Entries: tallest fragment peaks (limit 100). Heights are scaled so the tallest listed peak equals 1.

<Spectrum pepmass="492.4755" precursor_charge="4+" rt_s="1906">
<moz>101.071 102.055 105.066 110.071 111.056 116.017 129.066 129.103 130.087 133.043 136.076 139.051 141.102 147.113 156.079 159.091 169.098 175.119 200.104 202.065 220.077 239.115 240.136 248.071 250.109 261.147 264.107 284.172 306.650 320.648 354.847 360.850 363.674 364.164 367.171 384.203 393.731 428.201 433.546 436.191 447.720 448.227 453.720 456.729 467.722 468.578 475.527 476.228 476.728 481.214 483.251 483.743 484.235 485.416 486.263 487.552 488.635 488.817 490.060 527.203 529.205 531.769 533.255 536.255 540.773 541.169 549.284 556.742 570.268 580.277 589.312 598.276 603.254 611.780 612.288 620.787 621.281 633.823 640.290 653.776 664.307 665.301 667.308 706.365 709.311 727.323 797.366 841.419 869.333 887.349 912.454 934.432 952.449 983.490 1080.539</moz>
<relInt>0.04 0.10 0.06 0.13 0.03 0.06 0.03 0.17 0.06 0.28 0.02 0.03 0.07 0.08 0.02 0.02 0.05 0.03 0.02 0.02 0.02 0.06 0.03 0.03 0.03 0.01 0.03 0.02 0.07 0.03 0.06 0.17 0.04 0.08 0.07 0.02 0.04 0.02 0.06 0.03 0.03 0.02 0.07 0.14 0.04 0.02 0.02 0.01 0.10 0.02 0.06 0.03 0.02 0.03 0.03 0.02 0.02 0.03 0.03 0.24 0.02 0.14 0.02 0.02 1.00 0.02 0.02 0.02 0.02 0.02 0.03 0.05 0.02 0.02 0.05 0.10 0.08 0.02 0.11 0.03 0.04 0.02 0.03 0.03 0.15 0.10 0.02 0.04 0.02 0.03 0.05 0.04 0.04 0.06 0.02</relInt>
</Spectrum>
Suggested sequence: THQC[Carbamidomethyl]LSC[Carbamidomethyl]PAASRPGC[Carbamidomethyl]HK
ID confidence: near certain
Calculated mass: 1965.8720 Da | Error: +0.5 ppm | Matched intensity: 67% | Cleavages seen: 12 of 16 | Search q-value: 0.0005 | Measured neutral mass: 1965.873 Da | Order not fixed by the main ion series: T1-H2, S11-R12, P13-C15
Fragment annotation: Q immonium 101.07, H immonium 110.07, b2-H2O(2+) 111.06, y1-H2O 129.10, y1-NH3 130.09, C(cam) immonium 133.04, int. PA-CO 141.10, y1 147.11, int. PA 169.10, int. SC[Carbamidomethyl]-CO 220.08, b2 239.12, int. PAA 240.14, int. SC[Carbamidomethyl] 248.07, b4(2+) 264.11, y2 284.17, b5(2+) 320.65, y10(3+) 360.85, b6(2+) 364.16, b3 367.17, y8-H2O(2+) 447.72, y8(2+) 456.73, b4 527.20, y10-H2O(2+) 531.77, y10(2+) 540.77, y5 598.28, y11-H2O(2+) 611.78, y11(2+) 620.79, b5 640.29, y12(2+) 664.31, b6-H2O 709.31, b6 727.32, y7 841.42, b7-H2O 869.33, b7 887.35, y8 912.45, y9 983.49, y10 1080.54

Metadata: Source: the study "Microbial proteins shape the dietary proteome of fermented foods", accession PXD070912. Metaproteomic survey of 17 fermented foods, each analysed in triplicate, to measure how much microbial protein contributes to the food proteome. This subset holds three tempeh runs. Bead-beating lysis in 5% SDS, S-Trap digestion with trypsin, 1 µg peptides on 75 cm PepMap C18 nanoLC, 140 min gradient, Orbitrap Exploris 480 DDA top-15. Sample details: material: tempeh; extract: SDS lysate, S-Trap tryptic peptides. Protein cleavage by trypsin. Setup: Orbitrap Exploris 480, HCD.